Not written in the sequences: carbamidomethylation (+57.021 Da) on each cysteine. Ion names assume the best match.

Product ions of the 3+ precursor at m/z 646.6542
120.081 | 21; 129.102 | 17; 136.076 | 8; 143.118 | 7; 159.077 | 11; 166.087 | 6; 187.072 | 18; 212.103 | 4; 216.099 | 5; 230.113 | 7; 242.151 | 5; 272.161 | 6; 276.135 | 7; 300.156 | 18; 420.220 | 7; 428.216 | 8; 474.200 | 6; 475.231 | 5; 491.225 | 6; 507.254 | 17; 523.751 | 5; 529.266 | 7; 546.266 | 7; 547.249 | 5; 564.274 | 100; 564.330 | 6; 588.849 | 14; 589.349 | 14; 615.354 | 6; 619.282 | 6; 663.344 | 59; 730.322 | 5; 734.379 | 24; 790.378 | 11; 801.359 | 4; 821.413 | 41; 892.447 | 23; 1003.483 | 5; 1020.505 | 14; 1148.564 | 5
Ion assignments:
y6	564.274
y7	663.344
y9	821.413
y8	734.379
y10	892.447
imm(F)	120.081
b3	300.156
b2	187.072
y5	507.254
y11	1020.505
a2	159.077
b7	790.378
b4	428.216
y4	420.220
b5	529.266
y6-18	546.266
int QT	230.113
int FQ	276.135
a3	272.161
int QTNF	491.225
int TN	216.099
y12	1148.564
y11-17	1003.483
int IQ	242.151
int FQQA	475.231
y6-17	547.249
int QT-18	212.103
Suggested sequence: DAIQTNFQQASAVGSSSRA (0.90)
Modifications: none
Calculated mass: 1936.9239 Da
Mass error: +8.7 ppm
Explained intensity: 81%
Cleavage: one end was not made by the enzyme
Stretches of unproven order: D1-A2, N6-F7, S16-A19

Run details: Proteolytic enzyme: Asp-N. Instrument: Orbitrap Exploris 480, HCD.